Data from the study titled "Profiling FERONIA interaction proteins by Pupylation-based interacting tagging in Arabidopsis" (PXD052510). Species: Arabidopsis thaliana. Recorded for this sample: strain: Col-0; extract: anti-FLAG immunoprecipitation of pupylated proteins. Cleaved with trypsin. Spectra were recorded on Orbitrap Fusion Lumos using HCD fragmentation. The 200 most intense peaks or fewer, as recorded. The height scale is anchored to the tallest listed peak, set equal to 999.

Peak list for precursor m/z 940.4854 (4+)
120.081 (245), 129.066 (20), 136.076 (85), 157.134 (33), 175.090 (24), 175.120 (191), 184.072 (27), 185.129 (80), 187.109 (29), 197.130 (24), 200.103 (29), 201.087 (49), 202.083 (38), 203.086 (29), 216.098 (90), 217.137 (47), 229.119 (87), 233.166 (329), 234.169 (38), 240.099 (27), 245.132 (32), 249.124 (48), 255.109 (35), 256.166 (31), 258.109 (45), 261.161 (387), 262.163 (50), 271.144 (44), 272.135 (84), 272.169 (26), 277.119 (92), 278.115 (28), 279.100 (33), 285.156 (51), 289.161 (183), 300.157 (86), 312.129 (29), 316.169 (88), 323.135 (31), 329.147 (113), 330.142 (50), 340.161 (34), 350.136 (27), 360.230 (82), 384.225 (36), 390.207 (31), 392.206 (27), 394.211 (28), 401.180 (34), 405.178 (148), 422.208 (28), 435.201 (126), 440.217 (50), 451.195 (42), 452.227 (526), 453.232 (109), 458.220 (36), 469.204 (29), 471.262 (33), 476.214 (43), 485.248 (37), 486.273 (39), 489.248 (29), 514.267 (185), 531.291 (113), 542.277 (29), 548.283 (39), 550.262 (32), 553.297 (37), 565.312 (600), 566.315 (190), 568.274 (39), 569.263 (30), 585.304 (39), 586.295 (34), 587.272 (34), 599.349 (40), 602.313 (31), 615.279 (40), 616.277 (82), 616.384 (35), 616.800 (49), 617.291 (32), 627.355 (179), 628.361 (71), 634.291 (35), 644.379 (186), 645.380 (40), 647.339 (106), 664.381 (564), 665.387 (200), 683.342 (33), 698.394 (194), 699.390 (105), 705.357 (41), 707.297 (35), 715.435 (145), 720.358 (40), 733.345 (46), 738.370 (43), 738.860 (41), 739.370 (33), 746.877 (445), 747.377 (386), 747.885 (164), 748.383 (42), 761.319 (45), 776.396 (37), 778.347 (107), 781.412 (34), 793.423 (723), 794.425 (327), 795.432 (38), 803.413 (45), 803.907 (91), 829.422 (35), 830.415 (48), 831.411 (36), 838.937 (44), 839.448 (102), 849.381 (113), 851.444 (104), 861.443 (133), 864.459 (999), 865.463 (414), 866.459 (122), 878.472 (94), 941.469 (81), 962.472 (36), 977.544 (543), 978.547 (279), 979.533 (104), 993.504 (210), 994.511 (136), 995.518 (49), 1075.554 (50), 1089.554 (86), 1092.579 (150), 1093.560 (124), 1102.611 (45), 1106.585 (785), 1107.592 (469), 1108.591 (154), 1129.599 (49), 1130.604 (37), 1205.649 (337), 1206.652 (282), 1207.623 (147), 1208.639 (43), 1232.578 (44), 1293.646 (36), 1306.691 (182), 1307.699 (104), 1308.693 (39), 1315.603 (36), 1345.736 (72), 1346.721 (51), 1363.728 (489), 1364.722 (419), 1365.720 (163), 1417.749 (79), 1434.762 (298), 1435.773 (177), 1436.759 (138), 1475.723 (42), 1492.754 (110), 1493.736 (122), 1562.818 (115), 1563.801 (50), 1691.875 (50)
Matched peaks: 175.12 -> y1 +R; 289.16 -> y2 +N; 452.23 -> y3 +Y; 565.31 -> y4 +I; 664.38 -> y5 +V; 793.42 -> y6 +E; 864.46 -> y7 +A; 977.54 -> y8 +I; 1106.59 -> y9 +E; 1205.65 -> y10 +V; 1306.69 -> y11 +T; 1363.73 -> y12 +G; 1434.76 -> y13 +A; 1562.82 -> y14 +Q; 1691.88 -> y15 +E; 261.16 -> b2 +LF; 360.23 -> b3 +V; 531.29 -> b5 +GN; 644.38 -> b6 +L; 878.47 -> b8 +AY; 993.50 -> b9 +D; 1092.58 -> b10 +V; 1293.65 -> b12 +NS; 1492.75 -> b14 +QA; 272.14 -> y2-NH3; 435.20 -> y3-NH3; 548.28 -> y4-NH3; 776.40 -> y6-NH3; 1089.55 -> y9-NH3; 1417.75 -> y13-NH3; 514.27 -> b5-NH3; 627.36 -> b6-NH3; 698.39 -> b7-NH3; 861.44 -> b8-NH3; 1075.55 -> b10-NH3; 1475.72 -> b14-NH3; 233.17 -> a2; 616.38 -> a6; 129.07 -> internal AG; 157.13 -> internal LA-CO; 175.09 -> internal AM-CO; 184.07 -> internal NS-H2O; 185.13 -> internal LA; 200.10 -> internal QA; 201.09 -> internal AE; 202.08 -> internal NS; 203.09 -> internal AM; 216.10 -> internal SQ; 217.14 -> internal ML-CO; 229.12 -> internal VE; 240.10 -> internal EQ-H2O; 245.13 -> internal ML; 249.12 -> internal FE-CO; 256.17 -> internal ALA; 258.11 -> internal EQ; 277.12 -> internal FE; 278.12 -> internal YN; 279.10 -> internal YD; 285.16 -> internal GNL; 300.16 -> internal AEV; 312.13 -> internal NSQ-H2O; 316.17 -> internal LAM; 329.15 -> internal DVN; 330.14 -> internal NSQ; 350.14 -> internal AYD; 384.23 -> internal VGNL; 401.18 -> internal NSQA; 405.18 -> internal FEQ; 476.21 -> internal FEQA; 120.08 -> imm. F; 136.08 -> imm. Y; 234.17 -> a2 M+1; 262.16 -> b2 M+1; 453.23 -> y3 M+1; 566.32 -> y4 M+1; 628.36 -> b6-NH3 M+1; 645.38 -> b6 M+1; 665.39 -> y5 M+1; 794.43 -> y6 M+1; 795.43 -> y6 M+2; 865.46 -> y7 M+1; 866.46 -> y7 M+2; 978.55 -> y8 M+1; 994.51 -> b9 M+1; 995.52 -> b9 M+2; 1107.59 -> y9 M+1; 1108.59 -> y9 M+2; 1206.65 -> y10 M+1; 1307.70 -> y11 M+1; 1308.69 -> y11 M+2; 1364.72 -> y12 M+1; 1365.72 -> y12 M+2; 1435.77 -> y13 M+1
Leading candidate: LFVGNLAYDVNSQALAMLFEQAGTVEIAEVIYNR
Estimated probability: 99%
Alternative assignments: none
Error: +2.6 ppm
Matched intensity: 76%
Bond coverage: 24 of 33
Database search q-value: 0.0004
Observed mass: 3757.912 Da